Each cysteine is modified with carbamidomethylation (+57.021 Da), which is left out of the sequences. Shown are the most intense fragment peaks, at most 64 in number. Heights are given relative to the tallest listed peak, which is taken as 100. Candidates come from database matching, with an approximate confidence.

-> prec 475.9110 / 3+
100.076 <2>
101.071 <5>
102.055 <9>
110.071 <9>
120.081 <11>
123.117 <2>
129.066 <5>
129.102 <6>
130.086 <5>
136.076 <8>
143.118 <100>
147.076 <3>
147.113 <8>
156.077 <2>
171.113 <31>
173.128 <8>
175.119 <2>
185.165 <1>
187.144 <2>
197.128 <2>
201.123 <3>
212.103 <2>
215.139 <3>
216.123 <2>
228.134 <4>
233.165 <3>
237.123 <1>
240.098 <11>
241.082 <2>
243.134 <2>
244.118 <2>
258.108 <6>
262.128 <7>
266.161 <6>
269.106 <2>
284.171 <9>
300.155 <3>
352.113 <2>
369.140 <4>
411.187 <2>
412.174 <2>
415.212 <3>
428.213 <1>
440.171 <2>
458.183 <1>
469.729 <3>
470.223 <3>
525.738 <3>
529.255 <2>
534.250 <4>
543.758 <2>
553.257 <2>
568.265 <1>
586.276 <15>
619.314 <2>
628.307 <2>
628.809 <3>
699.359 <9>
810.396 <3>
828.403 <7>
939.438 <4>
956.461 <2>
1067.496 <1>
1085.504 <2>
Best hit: AVGLEQELGNMHK
Match confidence: 99%
Other candidates: none in contention
Modifications: none
Chemical formula: C60H100N18O20S
Share of listed intensity explained: 76%
Cleavages seen: 11 of 12
Neutral mass: 1424.711 Da
Order not fixed by the main ion series: A1-V2
Annotation: 101.071: imm(Q); 102.055: imm(E); 110.071: imm(H); 129.102: y1-H2O; 130.086: y1-NH3; 143.118: a2; 147.113: y1; 171.113: b2; 215.139: int(LE-CO); 228.134: b3; 240.098: int(EQ-H2O); 243.134: int(LE); 258.108: int(EQ); 266.161: y2-H2O; 269.106: int(MH); 284.171: y2; 300.155: int(GLE); 415.212: y3; 428.213: int(GLEQ); 440.171: int(GNMH); 469.729: y8-H2O++; 470.223: y8-NH3++; 529.255: y4; 534.250: y9-H2O++; 586.276: y5; 628.307: y11++; 628.809: y11++ M+1; 699.359: y6; 810.396: y7-H2O; 828.403: y7; 939.438: y8-NH3; 956.461: y8; 1067.496: y9-H2O; 1085.504: y9

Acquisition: The peptides result from digestion with trypsin. Fragmentation: HCD; instrument: Q Exactive.